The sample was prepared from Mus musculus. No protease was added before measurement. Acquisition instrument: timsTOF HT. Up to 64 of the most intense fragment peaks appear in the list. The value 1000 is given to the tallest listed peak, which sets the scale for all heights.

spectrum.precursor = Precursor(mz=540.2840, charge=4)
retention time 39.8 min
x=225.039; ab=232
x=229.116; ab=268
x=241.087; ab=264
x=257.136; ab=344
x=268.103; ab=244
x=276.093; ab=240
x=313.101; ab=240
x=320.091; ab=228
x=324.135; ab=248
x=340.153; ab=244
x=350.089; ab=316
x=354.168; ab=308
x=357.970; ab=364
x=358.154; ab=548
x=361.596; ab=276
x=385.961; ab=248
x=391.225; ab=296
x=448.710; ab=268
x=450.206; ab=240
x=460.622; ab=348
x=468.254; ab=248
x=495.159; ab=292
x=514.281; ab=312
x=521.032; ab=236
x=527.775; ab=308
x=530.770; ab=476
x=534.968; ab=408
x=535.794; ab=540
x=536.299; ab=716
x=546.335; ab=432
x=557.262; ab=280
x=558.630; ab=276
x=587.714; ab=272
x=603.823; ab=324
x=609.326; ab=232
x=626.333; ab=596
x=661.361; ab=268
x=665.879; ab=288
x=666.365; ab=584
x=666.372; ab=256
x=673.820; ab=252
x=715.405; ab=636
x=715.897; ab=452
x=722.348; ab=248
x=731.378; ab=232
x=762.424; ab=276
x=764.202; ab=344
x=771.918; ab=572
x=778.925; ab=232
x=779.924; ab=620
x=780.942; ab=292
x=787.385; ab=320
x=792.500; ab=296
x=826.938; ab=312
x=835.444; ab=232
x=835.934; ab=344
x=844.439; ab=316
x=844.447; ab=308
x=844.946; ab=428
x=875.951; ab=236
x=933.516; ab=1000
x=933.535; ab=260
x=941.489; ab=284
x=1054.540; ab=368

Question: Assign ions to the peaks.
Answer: y8 (933.516), y9++ +H (535.794), y10++ +F (609.326), y11++ +L (665.879), y12++ +V (715.405), y13++ +E (779.924), y14++ +E (844.447), b2 +DL (229.116), b8 (941.489), y14-H2O++ (835.444), y14-NH3++ (835.934), b3-H2O (340.153), y9++ iso1 (536.299), y14++ iso1 (844.946)

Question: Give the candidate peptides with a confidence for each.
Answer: DLEIEEVLFHPKYNINGK
Conf.: high

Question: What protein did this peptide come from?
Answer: Complement factor B (Cfb, P04186), residues 544 to 561; the same sequence is also encoded elsewhere (other genes: 1).